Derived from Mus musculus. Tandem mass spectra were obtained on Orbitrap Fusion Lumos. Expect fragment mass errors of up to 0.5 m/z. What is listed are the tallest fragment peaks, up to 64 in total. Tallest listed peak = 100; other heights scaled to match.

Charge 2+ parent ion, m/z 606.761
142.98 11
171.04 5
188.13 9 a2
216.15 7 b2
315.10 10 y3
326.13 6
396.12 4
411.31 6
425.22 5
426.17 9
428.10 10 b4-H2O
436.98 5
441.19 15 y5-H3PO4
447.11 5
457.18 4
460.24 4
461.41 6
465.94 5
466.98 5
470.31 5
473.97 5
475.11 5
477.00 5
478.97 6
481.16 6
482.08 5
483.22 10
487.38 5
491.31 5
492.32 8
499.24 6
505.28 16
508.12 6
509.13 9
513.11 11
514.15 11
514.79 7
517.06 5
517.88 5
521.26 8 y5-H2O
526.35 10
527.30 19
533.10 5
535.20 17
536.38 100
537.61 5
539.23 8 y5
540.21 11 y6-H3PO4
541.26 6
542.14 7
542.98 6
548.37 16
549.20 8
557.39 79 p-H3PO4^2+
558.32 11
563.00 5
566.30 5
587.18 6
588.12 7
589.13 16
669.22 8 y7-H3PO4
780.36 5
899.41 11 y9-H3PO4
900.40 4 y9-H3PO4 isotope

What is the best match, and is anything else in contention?
* NTTEEVGS[Phospho]PAK: 0.95

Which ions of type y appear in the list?
y3 and y5.

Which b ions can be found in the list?
b2.

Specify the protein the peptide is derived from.
Terminal uridylyltransferase 7 (Tut7, Q5BLK4), residues 698 to 708.